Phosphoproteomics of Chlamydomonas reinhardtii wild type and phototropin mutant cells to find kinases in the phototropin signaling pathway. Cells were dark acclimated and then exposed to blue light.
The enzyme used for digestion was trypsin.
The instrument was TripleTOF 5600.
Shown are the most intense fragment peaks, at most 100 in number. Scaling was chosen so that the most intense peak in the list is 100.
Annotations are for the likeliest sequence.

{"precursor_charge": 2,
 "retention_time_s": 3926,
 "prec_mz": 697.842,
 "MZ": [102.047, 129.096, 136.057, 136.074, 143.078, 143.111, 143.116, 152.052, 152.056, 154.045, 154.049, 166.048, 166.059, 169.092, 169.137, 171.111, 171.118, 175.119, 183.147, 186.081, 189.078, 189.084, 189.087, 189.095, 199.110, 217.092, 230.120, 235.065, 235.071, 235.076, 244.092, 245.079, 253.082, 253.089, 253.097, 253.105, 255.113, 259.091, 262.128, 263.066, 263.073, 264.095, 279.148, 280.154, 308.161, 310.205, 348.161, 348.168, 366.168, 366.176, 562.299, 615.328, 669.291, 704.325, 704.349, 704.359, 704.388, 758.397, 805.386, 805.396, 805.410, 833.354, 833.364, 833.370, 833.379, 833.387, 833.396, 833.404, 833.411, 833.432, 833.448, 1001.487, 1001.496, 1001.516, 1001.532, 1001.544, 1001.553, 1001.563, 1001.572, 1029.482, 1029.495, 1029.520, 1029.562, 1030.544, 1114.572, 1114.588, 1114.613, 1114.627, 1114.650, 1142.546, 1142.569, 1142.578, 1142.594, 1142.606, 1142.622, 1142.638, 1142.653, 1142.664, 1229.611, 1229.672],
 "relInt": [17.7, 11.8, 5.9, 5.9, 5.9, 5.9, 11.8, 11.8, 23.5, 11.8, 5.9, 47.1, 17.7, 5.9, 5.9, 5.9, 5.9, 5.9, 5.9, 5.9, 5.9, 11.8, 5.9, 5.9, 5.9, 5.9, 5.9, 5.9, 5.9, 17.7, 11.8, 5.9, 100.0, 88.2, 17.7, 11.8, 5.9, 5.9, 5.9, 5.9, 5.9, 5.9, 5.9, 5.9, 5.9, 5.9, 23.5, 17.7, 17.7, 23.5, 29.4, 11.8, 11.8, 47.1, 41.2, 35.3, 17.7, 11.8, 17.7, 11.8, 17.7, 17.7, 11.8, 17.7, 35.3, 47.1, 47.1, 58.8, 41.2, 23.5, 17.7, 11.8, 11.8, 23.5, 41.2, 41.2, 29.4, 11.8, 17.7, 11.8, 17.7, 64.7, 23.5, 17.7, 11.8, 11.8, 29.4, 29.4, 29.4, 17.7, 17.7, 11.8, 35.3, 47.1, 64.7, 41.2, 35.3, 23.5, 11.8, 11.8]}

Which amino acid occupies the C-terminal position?
Methionine, M.

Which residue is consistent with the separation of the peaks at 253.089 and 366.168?
The separation is 113.079, consistent with leucine or isoleucine (L/I) at residue mass 113.084.

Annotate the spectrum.
253.089 = y2; 366.168 = y3; 562.299 = y5; 171.111 = b2; 704.325 = b6; 833.379 = b7; 1029.495 = b9; 1142.578 = b10; 1229.611 = b11; 189.087 = y2-CH4SO; 235.076 = y2-H2O; 348.161 = y3-H2O; 143.116 = a2; 1001.496 = a9; 1114.588 = a10

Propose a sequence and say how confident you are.
* GIDRFDEPVLSM[+15.9949]: 99%